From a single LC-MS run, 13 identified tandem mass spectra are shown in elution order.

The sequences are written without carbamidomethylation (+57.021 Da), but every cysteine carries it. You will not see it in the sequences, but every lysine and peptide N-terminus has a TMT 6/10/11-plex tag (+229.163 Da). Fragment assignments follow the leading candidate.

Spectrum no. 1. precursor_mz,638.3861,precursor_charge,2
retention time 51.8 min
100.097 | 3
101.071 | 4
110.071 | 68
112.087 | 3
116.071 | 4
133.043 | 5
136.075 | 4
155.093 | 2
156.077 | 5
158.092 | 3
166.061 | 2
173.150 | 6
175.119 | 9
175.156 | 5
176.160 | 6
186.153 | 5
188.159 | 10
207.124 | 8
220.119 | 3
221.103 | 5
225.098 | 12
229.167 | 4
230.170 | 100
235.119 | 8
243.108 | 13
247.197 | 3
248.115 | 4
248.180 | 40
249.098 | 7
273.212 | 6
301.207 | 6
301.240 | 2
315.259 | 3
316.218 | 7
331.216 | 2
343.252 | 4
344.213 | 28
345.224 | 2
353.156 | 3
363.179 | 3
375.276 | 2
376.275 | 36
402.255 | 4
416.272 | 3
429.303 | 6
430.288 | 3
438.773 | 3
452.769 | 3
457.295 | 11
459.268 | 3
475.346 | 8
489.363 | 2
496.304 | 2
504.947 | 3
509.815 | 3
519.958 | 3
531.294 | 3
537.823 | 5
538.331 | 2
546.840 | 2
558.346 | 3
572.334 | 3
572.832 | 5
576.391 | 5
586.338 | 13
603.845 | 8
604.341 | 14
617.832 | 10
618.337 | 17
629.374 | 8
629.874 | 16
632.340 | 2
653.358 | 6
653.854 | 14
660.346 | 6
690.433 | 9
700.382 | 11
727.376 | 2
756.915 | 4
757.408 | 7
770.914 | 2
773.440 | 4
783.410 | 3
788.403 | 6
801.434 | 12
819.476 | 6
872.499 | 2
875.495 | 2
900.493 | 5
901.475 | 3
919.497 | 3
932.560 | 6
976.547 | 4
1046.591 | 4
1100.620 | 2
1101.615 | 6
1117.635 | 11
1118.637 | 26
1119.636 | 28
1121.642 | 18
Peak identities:
230.170  whole tag
376.275  y1
344.213  b1
629.874  parent-NH3^2+
586.338  b3
801.434  b5
457.295  b2
700.382  b4
690.433  y4
475.346  y2
316.218  a1
429.303  a2
819.476  y5
932.560  y6
900.493  b6
576.391  y3
773.440  a5
558.346  a3
872.499  a6
Putative peptide: NLENTVK (very high)

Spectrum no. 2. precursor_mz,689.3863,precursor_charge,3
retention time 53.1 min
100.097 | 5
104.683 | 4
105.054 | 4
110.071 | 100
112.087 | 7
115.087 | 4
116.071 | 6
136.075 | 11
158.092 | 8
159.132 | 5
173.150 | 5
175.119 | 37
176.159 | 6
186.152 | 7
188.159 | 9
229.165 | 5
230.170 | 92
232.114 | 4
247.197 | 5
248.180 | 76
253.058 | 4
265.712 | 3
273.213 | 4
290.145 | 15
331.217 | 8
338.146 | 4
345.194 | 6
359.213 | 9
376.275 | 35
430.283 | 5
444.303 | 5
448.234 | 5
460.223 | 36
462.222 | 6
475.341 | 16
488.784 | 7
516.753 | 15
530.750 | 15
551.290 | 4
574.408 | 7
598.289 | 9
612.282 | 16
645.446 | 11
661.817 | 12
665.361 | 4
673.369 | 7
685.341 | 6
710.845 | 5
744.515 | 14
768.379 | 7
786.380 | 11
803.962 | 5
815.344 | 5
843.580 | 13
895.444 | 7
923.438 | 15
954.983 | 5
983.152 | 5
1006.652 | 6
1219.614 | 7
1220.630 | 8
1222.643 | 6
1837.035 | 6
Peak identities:
110.071  H immonium
230.170  whole tag
460.223  b2
376.275  y1
612.282  b8^2+
475.341  y2
923.438  b6
530.750  b7^2+
744.515  y5
843.580  y6
661.817  b9^2+
645.446  y4
136.075  Y immonium
786.380  b5
895.444  a6
574.408  y3
462.222  b6^2+
345.194  b1
1006.652  y7
803.962  y12^2+
Putative peptide: DDPQTHHYVVAVVK (very high)

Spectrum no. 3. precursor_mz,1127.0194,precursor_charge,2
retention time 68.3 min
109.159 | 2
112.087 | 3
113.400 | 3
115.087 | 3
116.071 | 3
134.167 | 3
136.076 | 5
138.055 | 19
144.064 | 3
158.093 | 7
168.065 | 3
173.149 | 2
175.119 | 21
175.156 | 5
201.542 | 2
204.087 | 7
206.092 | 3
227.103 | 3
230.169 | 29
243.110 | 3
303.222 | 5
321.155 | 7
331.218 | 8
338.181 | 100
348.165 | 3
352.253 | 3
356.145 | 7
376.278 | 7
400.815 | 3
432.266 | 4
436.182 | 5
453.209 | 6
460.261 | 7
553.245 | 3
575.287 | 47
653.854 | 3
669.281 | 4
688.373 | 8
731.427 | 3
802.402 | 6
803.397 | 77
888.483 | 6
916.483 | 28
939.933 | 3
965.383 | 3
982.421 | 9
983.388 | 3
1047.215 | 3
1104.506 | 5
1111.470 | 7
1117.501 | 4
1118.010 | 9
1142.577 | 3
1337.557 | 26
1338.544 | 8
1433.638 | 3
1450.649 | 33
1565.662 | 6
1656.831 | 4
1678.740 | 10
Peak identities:
338.181  y2
803.397  b5
575.287  b3
1450.649  y12
230.169  whole tag
916.483  b6
1337.557  y11
175.119  y1
1678.740  y14
982.421  y8
1118.010  parent-H2O^2+
688.373  b4
331.218  b1
1111.470  y9
356.145  PEE internal
460.261  b2
158.093  y1-NH3
321.155  y2-NH3
453.209  y3
888.483  a6
1565.662  y13
136.076  Y immonium
303.222  a1
436.182  y3-NH3
669.281  y5
432.266  a2
1142.577  b8
243.110  NQ internal
227.103  PE internal
112.087  R-NH3 immonium
Putative peptide: TEDLDLPEENQASEDYR (very high)

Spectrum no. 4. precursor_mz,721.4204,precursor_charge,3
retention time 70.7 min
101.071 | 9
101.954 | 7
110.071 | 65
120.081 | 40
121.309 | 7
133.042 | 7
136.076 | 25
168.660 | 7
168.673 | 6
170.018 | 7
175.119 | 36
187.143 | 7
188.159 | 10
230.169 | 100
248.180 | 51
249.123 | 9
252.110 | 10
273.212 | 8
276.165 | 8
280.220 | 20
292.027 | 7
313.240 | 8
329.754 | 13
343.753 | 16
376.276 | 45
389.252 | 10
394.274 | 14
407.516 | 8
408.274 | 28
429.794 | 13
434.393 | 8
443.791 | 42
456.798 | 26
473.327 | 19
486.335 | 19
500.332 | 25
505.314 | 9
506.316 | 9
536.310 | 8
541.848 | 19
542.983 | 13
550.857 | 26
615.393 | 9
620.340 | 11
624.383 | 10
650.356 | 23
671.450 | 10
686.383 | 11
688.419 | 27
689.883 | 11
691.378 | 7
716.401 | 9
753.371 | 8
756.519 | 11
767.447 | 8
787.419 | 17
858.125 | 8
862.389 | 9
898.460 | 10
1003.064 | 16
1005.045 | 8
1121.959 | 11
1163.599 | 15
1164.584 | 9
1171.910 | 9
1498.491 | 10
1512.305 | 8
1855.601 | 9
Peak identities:
230.169  whole tag
110.071  H immonium
443.791  b4^2+
120.081  F immonium
175.119  y1
408.274  b3^2+
688.419  b8^2+
550.857  b6^2+
500.332  b5^2+
650.356  y5
541.848  b6-H2O^2+
787.419  y6
343.753  b2^2+
1163.599  y9
624.383  b7^2+
389.252  y3
898.460  y7-NH3
101.071  Q immonium
615.393  b7-H2O^2+
536.310  y4
276.165  y2
Putative peptide: KVEALTFQHNFLTR (very high)

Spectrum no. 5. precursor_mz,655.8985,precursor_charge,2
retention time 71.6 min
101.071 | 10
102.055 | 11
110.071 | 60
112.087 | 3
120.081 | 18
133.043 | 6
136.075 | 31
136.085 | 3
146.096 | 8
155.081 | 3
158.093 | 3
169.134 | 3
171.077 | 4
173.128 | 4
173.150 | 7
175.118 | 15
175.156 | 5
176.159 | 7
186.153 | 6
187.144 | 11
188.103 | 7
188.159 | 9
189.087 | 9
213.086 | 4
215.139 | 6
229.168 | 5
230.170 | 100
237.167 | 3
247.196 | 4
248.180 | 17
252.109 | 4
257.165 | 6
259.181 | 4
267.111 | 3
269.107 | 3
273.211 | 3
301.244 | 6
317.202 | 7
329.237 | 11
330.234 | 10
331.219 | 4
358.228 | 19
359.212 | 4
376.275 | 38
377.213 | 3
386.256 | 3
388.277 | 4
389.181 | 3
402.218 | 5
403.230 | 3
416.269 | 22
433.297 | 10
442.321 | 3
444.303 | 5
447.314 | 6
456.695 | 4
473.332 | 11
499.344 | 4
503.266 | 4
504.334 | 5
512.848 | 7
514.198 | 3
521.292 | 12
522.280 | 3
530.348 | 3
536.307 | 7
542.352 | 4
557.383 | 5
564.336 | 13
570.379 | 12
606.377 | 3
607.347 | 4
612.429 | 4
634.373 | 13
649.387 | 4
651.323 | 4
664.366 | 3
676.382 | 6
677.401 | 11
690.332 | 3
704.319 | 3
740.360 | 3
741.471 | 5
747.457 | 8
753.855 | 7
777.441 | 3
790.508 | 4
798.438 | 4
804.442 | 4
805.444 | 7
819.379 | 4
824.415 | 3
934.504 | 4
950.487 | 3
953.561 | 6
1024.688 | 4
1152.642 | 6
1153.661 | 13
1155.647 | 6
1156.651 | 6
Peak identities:
230.170  whole tag
376.275  y1
136.075  Y immonium
416.269  y2-NH3
358.228  b1
634.373  b3
564.336  y3
521.292  b2
101.071  Q immonium
433.297  y2
330.234  a1
747.457  b4
953.561  y6
790.508  y5
606.377  a3
Putative peptide: QYLIMGK (very high)

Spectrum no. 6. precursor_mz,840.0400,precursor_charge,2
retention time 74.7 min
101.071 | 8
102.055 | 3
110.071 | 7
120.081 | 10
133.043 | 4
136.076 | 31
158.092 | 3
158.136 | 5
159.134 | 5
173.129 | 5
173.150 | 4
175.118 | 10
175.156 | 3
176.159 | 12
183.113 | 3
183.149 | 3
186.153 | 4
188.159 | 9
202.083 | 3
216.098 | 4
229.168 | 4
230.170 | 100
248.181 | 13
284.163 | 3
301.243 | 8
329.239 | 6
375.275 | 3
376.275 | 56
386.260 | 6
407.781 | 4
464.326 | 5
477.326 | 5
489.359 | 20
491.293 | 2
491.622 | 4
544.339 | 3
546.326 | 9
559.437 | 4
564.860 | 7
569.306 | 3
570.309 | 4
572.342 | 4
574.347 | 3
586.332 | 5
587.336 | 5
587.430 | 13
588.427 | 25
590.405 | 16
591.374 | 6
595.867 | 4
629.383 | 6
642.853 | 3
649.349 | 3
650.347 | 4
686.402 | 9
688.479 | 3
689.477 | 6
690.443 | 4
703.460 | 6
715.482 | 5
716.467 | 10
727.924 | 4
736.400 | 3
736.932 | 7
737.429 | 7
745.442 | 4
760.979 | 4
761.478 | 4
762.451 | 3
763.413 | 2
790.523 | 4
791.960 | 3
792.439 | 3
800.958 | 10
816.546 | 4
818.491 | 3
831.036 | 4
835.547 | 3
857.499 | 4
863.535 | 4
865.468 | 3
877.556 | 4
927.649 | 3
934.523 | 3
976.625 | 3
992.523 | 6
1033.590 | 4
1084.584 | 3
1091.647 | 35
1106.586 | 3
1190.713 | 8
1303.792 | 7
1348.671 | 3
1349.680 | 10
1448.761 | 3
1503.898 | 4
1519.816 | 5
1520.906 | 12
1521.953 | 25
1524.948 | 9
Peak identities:
230.170  whole tag
376.275  y1
1091.647  b5
588.427  y3
489.359  y2
587.430  b1
120.081  F immonium
716.467  b2
546.326  b5^2+
1190.713  b6
1303.792  b7
703.460  y4
595.867  b6^2+
863.535  b3
559.437  a1
831.036  parent-H2O^2+
816.546  y5
835.547  a3
976.625  b4
688.479  a2
102.055  E immonium
Putative peptide: KEFLDVIK (very high)

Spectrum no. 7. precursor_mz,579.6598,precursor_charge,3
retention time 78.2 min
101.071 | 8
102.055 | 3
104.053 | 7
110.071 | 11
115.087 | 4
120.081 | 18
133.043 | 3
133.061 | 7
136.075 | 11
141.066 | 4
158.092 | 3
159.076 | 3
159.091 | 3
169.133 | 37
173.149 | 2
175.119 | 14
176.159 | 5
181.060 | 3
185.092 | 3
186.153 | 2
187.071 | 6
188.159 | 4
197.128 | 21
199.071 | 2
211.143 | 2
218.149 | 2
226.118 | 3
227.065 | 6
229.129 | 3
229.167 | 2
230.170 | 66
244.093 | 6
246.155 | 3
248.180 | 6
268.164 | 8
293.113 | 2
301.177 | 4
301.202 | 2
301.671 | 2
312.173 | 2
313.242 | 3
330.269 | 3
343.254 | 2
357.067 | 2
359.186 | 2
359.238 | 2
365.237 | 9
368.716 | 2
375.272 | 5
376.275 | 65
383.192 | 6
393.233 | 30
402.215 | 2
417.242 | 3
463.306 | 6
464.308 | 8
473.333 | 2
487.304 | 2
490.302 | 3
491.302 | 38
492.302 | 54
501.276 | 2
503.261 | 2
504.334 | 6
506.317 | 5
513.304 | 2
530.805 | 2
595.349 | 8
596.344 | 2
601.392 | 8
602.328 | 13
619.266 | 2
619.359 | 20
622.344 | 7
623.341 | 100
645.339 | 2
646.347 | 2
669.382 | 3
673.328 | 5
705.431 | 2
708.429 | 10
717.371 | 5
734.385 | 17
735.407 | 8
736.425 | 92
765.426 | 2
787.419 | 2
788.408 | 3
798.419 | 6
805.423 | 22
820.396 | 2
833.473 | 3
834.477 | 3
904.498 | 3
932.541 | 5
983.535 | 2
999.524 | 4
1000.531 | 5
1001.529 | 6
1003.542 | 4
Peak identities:
623.341  b3
736.425  b4
230.170  whole tag
376.275  y1
492.302  b2
491.302  y2
169.133  PV-CO internal
393.233  b1
805.423  y5
197.128  PV internal
619.359  y3
734.385  y4
602.328  y3-NH3
136.075  Y immonium
708.429  a4
365.237  a1
101.071  Q immonium
268.164  PVA internal
464.308  a2
595.349  a3
104.053  M immonium
244.093  DQ internal
383.192  PVAD internal
187.071  AD internal
932.541  b6
301.177  y3-H2O^2+
904.498  y6
159.076  AD-CO internal
833.473  b5
246.155  y2^2+
359.186  y4-NH3^2+
983.535  y7-H2O
787.419  y5-H2O
501.276  y7^2+
301.671  y3-NH3^2+
211.143  LP internal
Putative peptide: YVMLPVADQDK (very high)

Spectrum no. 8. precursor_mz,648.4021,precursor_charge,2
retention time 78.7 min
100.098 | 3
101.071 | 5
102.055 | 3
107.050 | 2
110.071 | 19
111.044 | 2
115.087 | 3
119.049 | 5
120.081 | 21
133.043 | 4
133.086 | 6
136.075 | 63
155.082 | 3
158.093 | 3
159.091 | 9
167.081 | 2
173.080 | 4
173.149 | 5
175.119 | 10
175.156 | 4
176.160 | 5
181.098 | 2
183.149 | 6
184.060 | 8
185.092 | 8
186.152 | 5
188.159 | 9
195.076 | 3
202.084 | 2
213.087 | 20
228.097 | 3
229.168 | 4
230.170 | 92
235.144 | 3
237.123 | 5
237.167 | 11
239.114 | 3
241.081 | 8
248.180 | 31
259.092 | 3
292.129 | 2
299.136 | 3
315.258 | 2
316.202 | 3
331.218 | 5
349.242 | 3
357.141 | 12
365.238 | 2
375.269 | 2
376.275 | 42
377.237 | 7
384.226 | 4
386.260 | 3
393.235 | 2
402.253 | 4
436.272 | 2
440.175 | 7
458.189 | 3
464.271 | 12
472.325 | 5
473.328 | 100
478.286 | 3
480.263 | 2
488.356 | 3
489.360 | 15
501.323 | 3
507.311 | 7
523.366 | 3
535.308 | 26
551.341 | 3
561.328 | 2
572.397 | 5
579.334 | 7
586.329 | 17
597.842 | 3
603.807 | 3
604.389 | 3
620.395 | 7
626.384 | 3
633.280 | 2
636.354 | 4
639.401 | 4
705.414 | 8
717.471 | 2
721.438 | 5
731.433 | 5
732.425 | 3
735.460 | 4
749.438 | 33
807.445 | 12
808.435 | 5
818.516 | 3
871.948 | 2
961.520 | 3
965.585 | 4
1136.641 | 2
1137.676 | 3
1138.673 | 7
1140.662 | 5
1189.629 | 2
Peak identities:
230.170  whole tag
376.275  y1
120.081  F immonium
489.360  y2
807.445  b5
579.334  b3
331.218  b1
639.401  parent-H2O^2+
965.585  y6
818.516  y5
551.341  a3
604.389  y3
478.286  b2
561.328  b3-H2O
717.471  y4
Putative peptide: TFTLDIK (high)

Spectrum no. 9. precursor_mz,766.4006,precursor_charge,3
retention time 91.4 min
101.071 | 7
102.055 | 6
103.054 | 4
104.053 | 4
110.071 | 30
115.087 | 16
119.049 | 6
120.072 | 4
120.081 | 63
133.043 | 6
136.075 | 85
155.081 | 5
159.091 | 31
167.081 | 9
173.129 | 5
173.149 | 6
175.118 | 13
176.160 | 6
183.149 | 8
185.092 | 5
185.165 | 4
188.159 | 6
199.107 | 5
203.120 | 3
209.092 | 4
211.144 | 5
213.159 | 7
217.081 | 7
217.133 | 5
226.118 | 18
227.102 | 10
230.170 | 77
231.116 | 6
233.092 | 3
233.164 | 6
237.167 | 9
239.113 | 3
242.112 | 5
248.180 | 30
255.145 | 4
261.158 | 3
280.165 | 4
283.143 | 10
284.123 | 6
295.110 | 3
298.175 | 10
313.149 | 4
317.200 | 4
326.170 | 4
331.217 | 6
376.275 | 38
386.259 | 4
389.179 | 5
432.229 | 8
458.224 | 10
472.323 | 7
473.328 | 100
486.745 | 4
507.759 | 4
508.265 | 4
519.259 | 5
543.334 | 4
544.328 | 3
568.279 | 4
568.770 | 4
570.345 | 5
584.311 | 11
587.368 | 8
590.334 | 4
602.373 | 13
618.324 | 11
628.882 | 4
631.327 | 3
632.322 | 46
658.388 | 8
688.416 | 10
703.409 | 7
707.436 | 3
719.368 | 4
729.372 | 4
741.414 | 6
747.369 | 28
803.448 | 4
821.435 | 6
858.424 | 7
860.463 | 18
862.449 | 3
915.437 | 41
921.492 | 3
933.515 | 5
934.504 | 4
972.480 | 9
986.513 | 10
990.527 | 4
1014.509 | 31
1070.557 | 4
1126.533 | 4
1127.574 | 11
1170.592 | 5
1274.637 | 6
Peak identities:
473.328  y2
136.075  Y immonium
230.170  whole tag
120.081  F immonium
632.322  b3
915.437  b6
376.275  y1
1014.509  b7
159.091  W immonium
860.463  y6
1127.574  b8
986.513  a7
227.102  PE internal
688.416  y4
237.167  y2^2+
587.368  y3
217.081  DT internal
858.424  b5
213.159  VI internal
284.123  PEG internal
233.164  IF-CO internal
102.055  E immonium
331.217  b1
570.345  y3-NH3
199.107  PE-CO internal
1170.592  y8
185.165  VI-CO internal
803.448  y5
729.372  b4
209.092  PE-H2O internal
313.149  TNP internal
261.158  IF internal
Putative peptide: TWDPEGVIFYGDTNPK (very high)

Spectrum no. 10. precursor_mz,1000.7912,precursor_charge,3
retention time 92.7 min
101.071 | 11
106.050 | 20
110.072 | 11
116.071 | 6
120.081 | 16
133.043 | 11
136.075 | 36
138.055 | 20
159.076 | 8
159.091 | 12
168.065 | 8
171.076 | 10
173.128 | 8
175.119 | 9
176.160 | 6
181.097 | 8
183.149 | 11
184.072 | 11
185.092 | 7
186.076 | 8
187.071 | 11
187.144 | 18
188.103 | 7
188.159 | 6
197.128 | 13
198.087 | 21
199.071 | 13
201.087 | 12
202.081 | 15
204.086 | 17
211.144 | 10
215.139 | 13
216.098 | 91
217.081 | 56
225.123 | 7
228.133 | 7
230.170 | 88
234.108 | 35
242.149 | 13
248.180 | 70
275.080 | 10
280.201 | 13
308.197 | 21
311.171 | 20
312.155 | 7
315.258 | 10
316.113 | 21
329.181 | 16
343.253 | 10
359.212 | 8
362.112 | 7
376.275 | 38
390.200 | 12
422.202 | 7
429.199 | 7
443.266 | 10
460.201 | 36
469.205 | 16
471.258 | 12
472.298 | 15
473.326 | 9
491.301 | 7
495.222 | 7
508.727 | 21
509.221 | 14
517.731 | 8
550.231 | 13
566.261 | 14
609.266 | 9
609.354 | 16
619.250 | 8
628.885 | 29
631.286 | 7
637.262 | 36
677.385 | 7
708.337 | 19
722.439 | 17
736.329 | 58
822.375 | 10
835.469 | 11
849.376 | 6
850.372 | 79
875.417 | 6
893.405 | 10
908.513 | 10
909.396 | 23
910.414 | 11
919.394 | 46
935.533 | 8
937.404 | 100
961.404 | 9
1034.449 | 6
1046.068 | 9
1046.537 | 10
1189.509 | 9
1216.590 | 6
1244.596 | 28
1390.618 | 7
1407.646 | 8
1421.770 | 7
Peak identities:
937.404  b6
216.098  y2-H2O
230.170  whole tag
850.372  b5
736.329  b4
217.081  y2-NH3
919.394  b6-H2O
637.262  b3
136.075  Y immonium
234.108  y2
1244.596  b9
308.197  PPL internal
316.113  DAE internal
106.050  y1
708.337  a4
329.181  y3-H2O
550.231  b2
390.200  b1
471.258  PPLY internal
133.043  C(cam) immonium
101.071  Q immonium
822.375  a5
609.266  a3
1407.646  b10
619.250  b3-H2O
1390.618  b10-NH3
631.286  PPLYC internal
362.112  CNS internal
429.199  EIDA internal
1216.590  a9
1034.449  b7
Putative peptide: CCSVNSPPLYCNSEIDAEINTLQS (high)

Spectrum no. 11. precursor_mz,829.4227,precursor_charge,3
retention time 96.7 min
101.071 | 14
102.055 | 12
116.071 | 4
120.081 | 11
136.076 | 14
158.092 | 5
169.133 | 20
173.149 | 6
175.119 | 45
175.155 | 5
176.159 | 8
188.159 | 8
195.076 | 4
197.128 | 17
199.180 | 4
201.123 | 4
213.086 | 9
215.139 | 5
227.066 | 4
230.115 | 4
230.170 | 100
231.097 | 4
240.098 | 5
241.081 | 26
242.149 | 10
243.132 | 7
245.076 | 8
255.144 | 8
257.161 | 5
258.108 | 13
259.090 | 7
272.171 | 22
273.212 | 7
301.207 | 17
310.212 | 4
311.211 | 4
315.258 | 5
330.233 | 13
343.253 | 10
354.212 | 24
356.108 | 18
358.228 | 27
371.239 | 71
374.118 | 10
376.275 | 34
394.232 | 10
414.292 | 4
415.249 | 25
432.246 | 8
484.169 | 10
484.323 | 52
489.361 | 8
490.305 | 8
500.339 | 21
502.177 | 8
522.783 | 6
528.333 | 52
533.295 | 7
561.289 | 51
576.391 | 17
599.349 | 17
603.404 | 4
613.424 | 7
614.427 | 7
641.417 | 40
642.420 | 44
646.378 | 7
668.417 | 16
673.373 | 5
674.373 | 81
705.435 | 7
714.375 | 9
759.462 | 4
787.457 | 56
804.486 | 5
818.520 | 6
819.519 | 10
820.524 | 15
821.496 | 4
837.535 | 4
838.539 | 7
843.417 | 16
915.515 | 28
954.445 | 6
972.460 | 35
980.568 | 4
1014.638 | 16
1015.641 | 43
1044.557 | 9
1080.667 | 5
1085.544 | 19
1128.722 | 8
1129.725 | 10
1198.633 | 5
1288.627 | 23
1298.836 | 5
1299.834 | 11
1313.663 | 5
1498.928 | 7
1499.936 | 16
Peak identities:
230.170  whole tag
674.373  b4
371.239  y3
787.457  b5
484.323  y4
561.289  b3
175.119  y1
972.460  y8
915.515  b6
354.212  y3-NH3
1288.627  b9
1085.544  y9
356.108  EED-H2O internal
301.207  b1
599.349  y5
843.417  y7
101.071  Q immonium
102.055  E immonium
374.118  EED internal
1044.557  b7
714.375  y6
502.177  QEED internal
432.246  b2
273.212  a1
533.295  a3
646.378  a4
954.445  y8-H2O
158.092  y1-NH3
1313.663  y11
1198.633  y10
257.161  y2-NH3
310.212  IPV internal
759.462  a5
Putative peptide: AMELLQEEDLIEEDDIPVR (very high)
Probable second peptide in the scan: QGLLPVLESLK [z=2] - y1 376.275, b2 415.249, y2 489.361, b3 528.333, y3 576.391, b4 641.417, y4 705.435, y5 818.520, b6 837.535, y7 1014.638

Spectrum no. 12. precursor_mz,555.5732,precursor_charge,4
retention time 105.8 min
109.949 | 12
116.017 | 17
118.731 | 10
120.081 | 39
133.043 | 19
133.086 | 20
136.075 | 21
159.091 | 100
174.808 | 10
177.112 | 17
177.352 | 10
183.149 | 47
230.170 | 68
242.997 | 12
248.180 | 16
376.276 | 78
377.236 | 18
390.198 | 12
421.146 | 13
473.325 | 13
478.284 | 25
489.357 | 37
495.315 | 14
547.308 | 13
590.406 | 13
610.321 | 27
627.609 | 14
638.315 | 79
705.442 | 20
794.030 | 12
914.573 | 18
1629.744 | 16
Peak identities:
159.091  W immonium
638.315  b3
376.276  y1
230.170  whole tag
120.081  F immonium
489.357  y2
610.321  a3
478.284  b2
133.043  C(cam) immonium
377.236  b1
914.573  y6
590.406  y3
Putative peptide: FTCPLTGLWPINTLK (very high)

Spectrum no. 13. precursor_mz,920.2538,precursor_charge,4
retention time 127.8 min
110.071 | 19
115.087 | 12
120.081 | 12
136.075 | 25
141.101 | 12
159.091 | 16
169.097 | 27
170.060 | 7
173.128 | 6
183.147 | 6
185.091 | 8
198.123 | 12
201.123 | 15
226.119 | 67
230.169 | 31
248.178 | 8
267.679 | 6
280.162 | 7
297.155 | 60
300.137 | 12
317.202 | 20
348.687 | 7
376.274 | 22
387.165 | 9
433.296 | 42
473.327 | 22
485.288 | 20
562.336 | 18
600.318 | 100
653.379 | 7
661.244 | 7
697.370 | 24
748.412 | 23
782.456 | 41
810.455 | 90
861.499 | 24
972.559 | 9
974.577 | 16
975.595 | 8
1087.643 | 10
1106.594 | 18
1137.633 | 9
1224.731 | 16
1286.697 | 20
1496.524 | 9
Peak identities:
600.318  b4
810.455  b6
226.119  PQ internal
297.155  PQA internal
433.296  y2
782.456  a6
230.169  whole tag
169.097  PA internal
136.075  Y immonium
861.499  y5
697.370  b5
748.412  y4
376.274  y1
1286.697  y21^2+
317.202  b1
485.288  b3
110.071  H immonium
562.336  y3
1106.594  b9
974.577  y6
1224.731  y8
159.091  W immonium
201.123  SI internal
141.101  PA-CO internal
300.137  PAM internal
198.123  PQ-CO internal
387.165  PAMS internal
972.559  y15^2+
173.128  SI-CO internal
Putative peptide: SPADPIPQAPAMSIETTAYGLLHLLLWEGK (high)

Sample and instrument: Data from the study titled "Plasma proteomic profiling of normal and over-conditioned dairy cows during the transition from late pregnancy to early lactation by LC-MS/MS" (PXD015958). The sample was prepared from Bos taurus. Plasma proteins reduced (DTT), alkylated (IAA), acetone-precipitated, trypsin-digested, TMT 10plex labelled with a pooled internal standard (126); nano-LC C18 120 min gradient, Q Exactive Plus, positive mode, DDA Top8, HCD. Digestion enzyme: trypsin. Spectra from Q Exactive Plus.